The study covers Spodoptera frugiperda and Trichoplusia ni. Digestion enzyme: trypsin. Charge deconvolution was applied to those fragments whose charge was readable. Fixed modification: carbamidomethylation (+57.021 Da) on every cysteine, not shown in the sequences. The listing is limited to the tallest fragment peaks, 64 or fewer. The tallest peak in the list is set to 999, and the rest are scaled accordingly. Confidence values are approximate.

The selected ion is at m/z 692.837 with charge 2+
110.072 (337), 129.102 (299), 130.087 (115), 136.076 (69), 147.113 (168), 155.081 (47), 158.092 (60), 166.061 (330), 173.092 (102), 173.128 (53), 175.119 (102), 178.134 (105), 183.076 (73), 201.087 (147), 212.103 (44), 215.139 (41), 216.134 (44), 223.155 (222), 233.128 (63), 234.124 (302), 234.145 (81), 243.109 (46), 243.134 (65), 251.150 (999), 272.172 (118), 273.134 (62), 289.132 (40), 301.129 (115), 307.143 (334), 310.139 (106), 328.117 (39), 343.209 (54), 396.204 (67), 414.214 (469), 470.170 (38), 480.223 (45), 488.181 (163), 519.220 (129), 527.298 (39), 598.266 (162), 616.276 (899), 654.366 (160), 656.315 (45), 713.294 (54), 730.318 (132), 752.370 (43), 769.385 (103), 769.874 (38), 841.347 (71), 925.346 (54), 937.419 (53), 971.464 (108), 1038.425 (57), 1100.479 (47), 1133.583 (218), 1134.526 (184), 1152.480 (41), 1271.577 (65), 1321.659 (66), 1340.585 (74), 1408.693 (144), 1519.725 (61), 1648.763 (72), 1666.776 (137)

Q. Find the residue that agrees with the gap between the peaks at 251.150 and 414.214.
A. Gap: 163.064 | Match: tyrosine (Y) | Residue mass: 163.063

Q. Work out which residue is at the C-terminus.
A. Lysine, i.e. K.

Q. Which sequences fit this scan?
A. LHYLQNPPDCK 99%

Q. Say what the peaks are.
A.
b2: 251.15
y5: 616.28
b3: 414.21
H immonium: 110.07
y2: 307.14
y1-H2O: 129.10
a2: 223.16
y9: 1134.53
y1: 147.11
y5-H2O: 598.27
y6: 730.32
y4: 519.22
y1-NH3: 130.09
int HY: 301.13
y8: 971.46
int PPD: 310.14
y7-NH3: 841.35
Y immonium: 136.08
b3-H2O: 396.20
y10: 1271.58
int HY-CO: 273.13
y6-NH3: 713.29
int QN: 243.11
int NP: 212.10
b6-NH3: 752.37
y2-H2O: 289.13
b4: 527.30
int PPDC: 470.17

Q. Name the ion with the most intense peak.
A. The ion b2 accounts for m/z 251.150: the first 2 residues (LH), charge 1+.

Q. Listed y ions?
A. y1, y2, y4, y5, y6, y8, y9 and y10.

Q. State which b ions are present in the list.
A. b2, b3 and b4.

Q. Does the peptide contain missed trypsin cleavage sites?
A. Missed sites: 0.